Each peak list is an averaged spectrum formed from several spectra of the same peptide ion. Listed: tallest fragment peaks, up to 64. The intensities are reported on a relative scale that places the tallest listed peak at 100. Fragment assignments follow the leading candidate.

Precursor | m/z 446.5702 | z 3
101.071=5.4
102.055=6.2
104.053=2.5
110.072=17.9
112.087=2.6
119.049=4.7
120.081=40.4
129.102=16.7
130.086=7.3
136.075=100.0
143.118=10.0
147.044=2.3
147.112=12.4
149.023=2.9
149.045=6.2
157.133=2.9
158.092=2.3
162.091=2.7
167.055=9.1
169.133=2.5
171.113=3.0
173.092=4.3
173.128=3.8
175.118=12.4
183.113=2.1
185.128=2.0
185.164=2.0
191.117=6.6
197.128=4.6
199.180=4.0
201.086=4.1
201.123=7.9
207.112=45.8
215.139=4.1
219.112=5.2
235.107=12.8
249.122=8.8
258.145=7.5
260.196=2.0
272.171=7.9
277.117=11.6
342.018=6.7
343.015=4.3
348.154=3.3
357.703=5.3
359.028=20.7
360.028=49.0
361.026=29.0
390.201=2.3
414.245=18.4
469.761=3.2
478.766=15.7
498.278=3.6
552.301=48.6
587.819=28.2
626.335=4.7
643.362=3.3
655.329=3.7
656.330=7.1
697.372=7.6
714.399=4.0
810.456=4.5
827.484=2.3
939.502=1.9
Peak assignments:
- 175.118: y1
- 272.171: y2
- 643.362: y5
- 714.399: y6
- 357.703: y6(2+)
- 827.484: y7
- 414.245: y7(2+)
- 478.766: y8(2+)
- 552.301: y9(2+)
- 587.819: y10(2+)
- 235.107: b2
- 158.092: y1-NH3
- 498.278: y4-NH3
- 626.335: y5-NH3
- 697.372: y6-NH3
- 810.456: y7-NH3
- 939.502: y8-NH3
- 469.761: y8-H2O(2+)
- 207.112: a2
- 157.133: internal-LA-CO
- 185.128: internal-LA
- 191.117: internal-AF-CO
- 219.112: internal-AF
- 249.122: internal-FE-CO
- 277.117: internal-FE
- 348.154: internal-AFE
- 390.201: internal-FEL
- 101.071: immonium Q
- 102.055: immonium E
- 112.087: immonium R-NH3
- 120.081: immonium F
- 136.075: immonium Y
Best hit: YAFELAQSRPR (0.99)
Molecular formula: C60H92N18O17
Calculated monoisotopic mass: 1336.6888 Da
Intensity explained: 62%
From protein: D-malate dehydrogenase [decarboxylating] (dmlA, P76251)
Protein's organism: Escherichia coli

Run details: Derived from Escherichia coli. Spectra were acquired by HCD fragmentation.